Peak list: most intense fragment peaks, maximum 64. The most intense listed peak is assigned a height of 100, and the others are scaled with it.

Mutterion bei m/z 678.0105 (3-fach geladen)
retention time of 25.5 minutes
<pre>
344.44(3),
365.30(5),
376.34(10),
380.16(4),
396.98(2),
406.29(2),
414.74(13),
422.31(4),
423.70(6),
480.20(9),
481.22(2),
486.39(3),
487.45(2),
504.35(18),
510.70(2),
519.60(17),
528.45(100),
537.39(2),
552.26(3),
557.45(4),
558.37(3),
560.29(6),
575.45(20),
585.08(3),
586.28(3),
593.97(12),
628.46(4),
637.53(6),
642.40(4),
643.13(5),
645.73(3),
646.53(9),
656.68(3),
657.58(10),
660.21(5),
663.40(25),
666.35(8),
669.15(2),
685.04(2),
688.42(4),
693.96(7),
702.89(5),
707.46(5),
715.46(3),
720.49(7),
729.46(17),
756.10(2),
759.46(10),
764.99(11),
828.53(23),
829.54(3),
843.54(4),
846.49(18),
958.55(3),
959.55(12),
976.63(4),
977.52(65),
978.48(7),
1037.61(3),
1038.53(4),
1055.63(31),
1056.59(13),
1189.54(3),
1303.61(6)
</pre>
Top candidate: [TMT6plex]-NTDQASMPDNT[Dehydrated]AAQK[TMT6plex] - 0.80; or [TMT6plex]-NTDQASMPD[Dehydrated]NTAAQK[TMT6plex] - 0.05
Annotation (top candidate):
- y(5) 2+, 365.30
- y(1), 376.34
- y(6) 2+, 422.31
- y(7) 2+ or b(7)-H2O 2+, 480.20
- y(2)-H2O, 486.39
- y(2), 504.35
- y(8) 2+, 528.45
- y(3)-H2O, 557.45
- b(3), 560.29
- y(3), 575.45
- y(9) 2+, 593.97
- y(10) 2+, 637.53
- y(4), 646.53
- b(4), 688.42
- b(11) 2+, 693.96
- y(5), 729.46
- b(5), 759.46
- b(13) 2+, 764.99
- b(6)-H2O, 828.53
- y(6), 843.54
- b(6), 846.49
- y(7), 958.55
- b(7)-H2O, 959.55
- b(7), 977.52
- b(7) iso1, 978.48
- y(8)-H2O, 1037.61
- y(8), 1055.63
- b(9), 1189.54
- b(10), 1303.61

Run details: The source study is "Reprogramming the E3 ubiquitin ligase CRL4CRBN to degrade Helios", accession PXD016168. The sample was sourced from Homo sapiens. The study develops small-molecule molecular glues that reprogram the CRL4-CRBN E3 ligase to degrade the Treg transcription factor Helios. Global proteomics in Jurkat cells treated with DMSO (triplicate) or 1 µM of compound ALV1 or ALV2 for 4 hours assesses degradation selectivity, with all conditions multiplexed in one TMT 11-plex pool analysed as 24 fractions. Sample details: run type: fraction series; strain: Jurkat; material: cells; health: T-cell acute lymphoblastic leukemia cell line; time: 4 hours; tmt channels: vehicle (DMSO) x3, ALV1 1 µM, ALV2 1 µM; fraction: 10. Proteolysis: trypsin. Instrument: Orbitrap Fusion Lumos; fragmentation: CID. Expect fragment mass errors of up to 0.5 m/z.